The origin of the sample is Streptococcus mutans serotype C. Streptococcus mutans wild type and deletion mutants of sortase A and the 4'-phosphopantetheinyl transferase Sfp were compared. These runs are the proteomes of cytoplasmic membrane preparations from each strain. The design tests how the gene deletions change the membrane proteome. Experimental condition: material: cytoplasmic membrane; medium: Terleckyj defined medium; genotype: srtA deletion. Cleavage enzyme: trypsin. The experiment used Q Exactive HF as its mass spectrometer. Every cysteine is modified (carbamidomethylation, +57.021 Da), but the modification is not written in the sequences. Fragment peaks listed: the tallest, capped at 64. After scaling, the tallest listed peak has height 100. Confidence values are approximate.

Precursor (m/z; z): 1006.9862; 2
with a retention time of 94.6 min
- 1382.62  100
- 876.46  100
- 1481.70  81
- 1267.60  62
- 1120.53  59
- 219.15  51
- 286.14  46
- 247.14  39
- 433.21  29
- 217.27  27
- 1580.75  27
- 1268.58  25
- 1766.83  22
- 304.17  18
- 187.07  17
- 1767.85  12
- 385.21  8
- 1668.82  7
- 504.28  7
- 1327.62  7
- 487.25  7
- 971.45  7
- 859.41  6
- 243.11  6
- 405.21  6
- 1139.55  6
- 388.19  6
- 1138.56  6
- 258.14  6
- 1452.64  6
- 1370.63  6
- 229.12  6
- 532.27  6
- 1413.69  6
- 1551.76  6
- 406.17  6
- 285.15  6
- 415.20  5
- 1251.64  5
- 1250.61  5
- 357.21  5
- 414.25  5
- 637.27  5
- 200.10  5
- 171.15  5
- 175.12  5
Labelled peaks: 175.12 is y1, 187.07 is GE internal, 219.15 is a2, 229.12 is EV internal, 247.14 is b2, 286.14 is VGE internal, 304.17 is b3, 385.21 is VGEV internal, 405.21 is a4, 415.20 is b4-H2O, 433.21 is b4, 504.28 is a5, 532.27 is b5, 876.46 is y8, 1120.53 is y10, 1267.60 is y11, 1382.62 is y12, 1452.64 is b13, 1481.70 is y13, 1580.75 is y14, 1766.83 is y16
Top candidate: FVGEVVDFDEPSMTATIR
Posterior probability: 99%
Elemental formula: C89H137N21O30S | Theoretical neutral mass: 2011.9561 Da | Error: +0.9 ppm | Bond coverage: 10 of 17 | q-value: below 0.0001